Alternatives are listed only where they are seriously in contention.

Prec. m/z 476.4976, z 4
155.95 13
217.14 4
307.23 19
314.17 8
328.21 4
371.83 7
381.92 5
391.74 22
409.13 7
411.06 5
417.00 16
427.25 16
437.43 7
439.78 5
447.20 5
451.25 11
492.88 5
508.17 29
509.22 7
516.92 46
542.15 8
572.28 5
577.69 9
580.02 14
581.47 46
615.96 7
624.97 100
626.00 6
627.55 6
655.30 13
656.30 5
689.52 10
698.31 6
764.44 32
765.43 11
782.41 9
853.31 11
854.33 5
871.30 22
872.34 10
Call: FNM[Oxidation]VFSEIPLRLFHH
Confidence: 0.99
Molecular formula: C90H131N23O21S
Intensity explained: 67%
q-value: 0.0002
Organism: Schizosaccharomyces pombe
Measured neutral mass: 1901.961 Da
Peak annotations: 155.95 = y1 | 307.23 = y7³⁺ | 516.92 = y8²⁺ | 581.47 = y9²⁺ | 624.97 = y10²⁺ | 417.00 = y10³⁺ | 698.31 = y11²⁺ | 409.13 = b3 | 508.17 = b4 | 655.30 = b5 | 871.30 = b7 | 572.28 = y9-H2O²⁺ | 615.96 = y10-H2O²⁺ | 689.52 = y11-H2O²⁺ | 853.31 = b7-H2O | 427.25 = b7-H2O²⁺ | 509.22 = b4 iso1 | 656.30 = b5 iso1 | 872.34 = b7 iso1

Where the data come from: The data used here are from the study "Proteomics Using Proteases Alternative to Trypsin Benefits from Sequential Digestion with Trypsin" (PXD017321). Sample source (organism): Schizosaccharomyces pombe OY26. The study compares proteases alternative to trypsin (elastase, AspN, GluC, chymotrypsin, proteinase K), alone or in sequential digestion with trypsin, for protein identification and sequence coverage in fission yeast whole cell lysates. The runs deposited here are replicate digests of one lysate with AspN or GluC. Sample conditions: strain: oy26; material: whole cell lysate; extract: in-gel digest with GluC. enzyme=Glu-C. Measured on LTQ Orbitrap Elite (CID). Low-resolution MS/MS; allow 0.5 m/z on fragment masses.